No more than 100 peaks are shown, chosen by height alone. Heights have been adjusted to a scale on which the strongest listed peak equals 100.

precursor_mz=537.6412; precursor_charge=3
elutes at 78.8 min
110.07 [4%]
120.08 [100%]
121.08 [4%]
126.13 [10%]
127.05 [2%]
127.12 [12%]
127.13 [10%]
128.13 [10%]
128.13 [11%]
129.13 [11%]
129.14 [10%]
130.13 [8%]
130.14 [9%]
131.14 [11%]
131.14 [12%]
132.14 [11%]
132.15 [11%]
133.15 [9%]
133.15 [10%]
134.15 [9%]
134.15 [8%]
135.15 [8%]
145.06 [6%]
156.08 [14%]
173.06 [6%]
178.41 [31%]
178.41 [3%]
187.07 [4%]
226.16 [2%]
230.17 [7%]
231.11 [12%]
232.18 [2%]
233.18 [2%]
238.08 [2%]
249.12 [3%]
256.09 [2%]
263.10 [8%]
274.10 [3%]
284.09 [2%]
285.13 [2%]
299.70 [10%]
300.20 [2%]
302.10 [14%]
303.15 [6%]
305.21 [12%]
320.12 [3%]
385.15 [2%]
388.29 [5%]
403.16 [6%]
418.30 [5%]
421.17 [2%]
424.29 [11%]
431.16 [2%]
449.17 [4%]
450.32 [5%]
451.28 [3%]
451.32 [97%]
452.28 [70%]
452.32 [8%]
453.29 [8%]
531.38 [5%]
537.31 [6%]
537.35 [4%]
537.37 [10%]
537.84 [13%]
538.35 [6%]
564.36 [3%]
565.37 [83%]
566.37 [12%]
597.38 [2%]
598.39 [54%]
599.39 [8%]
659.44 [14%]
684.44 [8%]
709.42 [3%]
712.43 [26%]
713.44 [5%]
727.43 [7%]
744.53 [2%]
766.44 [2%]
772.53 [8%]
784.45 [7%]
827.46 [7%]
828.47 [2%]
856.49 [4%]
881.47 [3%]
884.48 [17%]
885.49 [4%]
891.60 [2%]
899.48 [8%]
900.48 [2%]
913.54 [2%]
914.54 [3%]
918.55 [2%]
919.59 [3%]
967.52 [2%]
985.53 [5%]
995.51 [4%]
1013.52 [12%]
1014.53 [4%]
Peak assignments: immonium F 120.08 | immonium F+i 121.08 | reporter ion 126.13 | reporter ion 127.12 | reporter ion 127.13 | reporter ion 128.13 | reporter ion 128.13 | reporter ion 129.13 | reporter ion 129.14 | reporter ion 130.13 | reporter ion 130.14 | reporter ion 131.14 | reporter ion 131.14 | reporter ion 132.14 | reporter ion 132.15 | reporter ion 133.15 | reporter ion 133.15 | reporter ion 134.15 | reporter ion 134.15 | reporter ion 135.15 | internal N(deam)G-CO 145.06 | internal N(deam)G 173.06 | internal GE 187.07 | y1^2 226.16 | internal FN(deam) 263.10 | internal N(deam)GE-H2O 284.09 | y2^2 299.70 | y2^2+i 300.20 | internal N(deam)GE 302.10 | intact tag 305.21 | internal FN(deam)G 320.12 | a1 424.29 | internal FN(deam)GE 449.17 | y1 451.32 | b1 452.28 | y1+i 452.32 | b1+i 453.29 | b2 565.37 | b2+i 566.37 | y2 598.39 | y2+i 599.39 | a3 684.44 | y3-H2O 709.42 | b3 712.43 | b3+i 713.44 | y3 727.43 | y4-H2O 766.44 | y4 784.45 | b4 827.46 | b4+i 828.47 | a5 856.49 | y5-H2O 881.47 | b5 884.48 | b5+i 885.49 | y5 899.48 | y5+i 900.48 | a6 985.53 | b6-H2O 995.51 | b6 1013.52 | b6+i 1014.53
Sequence: (tmtpro)-FIFN(deam)GEFK(tmtpro) (0.99)
Mods: a TMTpro tag on the N-terminus, deamidation on N4 and a TMTpro tag on K8; Elemental formula: C66[13C]14H117N11[15N]4O19; Bond coverage: 7 of 7; Protein's organism: Homo sapiens; Precursor neutral mass: 1609.902 Da

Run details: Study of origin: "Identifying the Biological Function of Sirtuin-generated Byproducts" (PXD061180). Sample origin: Homo sapiens. The sample: strain: HCT116; material: cell lysate; extract: soluble fraction after 48-58 °C heat gradient; multiplexed treatments: water control, O-acetyl-ADP-ribose, ADP-ribose, nicotinamide, NAD, AMP (1 mM each). Proteins were subjected to digestion with trypsin. Acquired on Orbitrap Fusion Lumos with HCD.